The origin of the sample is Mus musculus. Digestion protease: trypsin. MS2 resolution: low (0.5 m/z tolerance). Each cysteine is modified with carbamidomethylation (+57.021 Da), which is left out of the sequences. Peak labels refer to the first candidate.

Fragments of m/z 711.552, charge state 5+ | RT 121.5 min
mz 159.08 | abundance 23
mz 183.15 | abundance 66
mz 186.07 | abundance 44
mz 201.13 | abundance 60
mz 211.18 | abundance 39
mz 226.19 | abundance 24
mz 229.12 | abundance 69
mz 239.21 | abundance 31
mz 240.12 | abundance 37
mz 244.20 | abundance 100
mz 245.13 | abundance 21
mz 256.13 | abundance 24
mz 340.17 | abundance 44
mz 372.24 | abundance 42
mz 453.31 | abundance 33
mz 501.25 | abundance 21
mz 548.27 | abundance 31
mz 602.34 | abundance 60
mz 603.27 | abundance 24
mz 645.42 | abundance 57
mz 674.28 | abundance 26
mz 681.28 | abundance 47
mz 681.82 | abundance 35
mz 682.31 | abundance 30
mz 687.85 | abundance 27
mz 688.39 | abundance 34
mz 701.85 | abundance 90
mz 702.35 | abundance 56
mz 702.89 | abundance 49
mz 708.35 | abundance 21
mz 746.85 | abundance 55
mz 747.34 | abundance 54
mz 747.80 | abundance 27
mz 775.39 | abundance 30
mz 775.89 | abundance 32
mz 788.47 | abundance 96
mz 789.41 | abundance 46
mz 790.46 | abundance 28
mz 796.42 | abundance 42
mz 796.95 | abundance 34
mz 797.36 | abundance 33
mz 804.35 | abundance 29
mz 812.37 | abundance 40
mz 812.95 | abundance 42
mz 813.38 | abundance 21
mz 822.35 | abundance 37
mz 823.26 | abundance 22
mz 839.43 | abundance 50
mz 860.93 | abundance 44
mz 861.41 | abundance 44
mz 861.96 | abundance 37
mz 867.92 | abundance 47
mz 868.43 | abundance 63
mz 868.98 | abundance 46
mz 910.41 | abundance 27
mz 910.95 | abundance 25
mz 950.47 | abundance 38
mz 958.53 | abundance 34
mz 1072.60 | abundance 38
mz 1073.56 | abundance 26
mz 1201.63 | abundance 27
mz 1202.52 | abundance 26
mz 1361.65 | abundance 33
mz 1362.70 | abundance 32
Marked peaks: y2 = 244.20, y3 = 372.24, y4 = 501.25, y5 = 602.34, y6 = 788.47, y8 = 958.53, y9 = 1072.60, y10 = 1201.63, y11 = 1361.65, y14^2 = 860.93, y15^2 = 910.41, b2 = 256.13, b4 = 548.27, b5 = 708.35, b6 = 822.35, b7 = 950.47, b10^2 = 645.42, b11^2 = 701.85, b12^2 = 775.39, b14^2 = 868.43, y2-H2O = 226.19, b6-H2O or b13^2 = 804.35, W immonium = 159.08, y5+i = 603.27, y6+i = 789.41, b6+i = 823.26, y9+i = 1073.56, y11+i = 1362.70
Assignment: VRYECNKPLELFGQVEVMCENGIWTEKPK
Certainty: 0.99
Alternative assignments: n/a
Monoisotopic mass: 3552.7204 Da | Intensity explained: 44% | Bond coverage: 19 of 28 | Residues the ladder does not order: V1-R2, Y3-E4, P8-E10, G13-Q14, E16-M18, G22-I23, P28-K29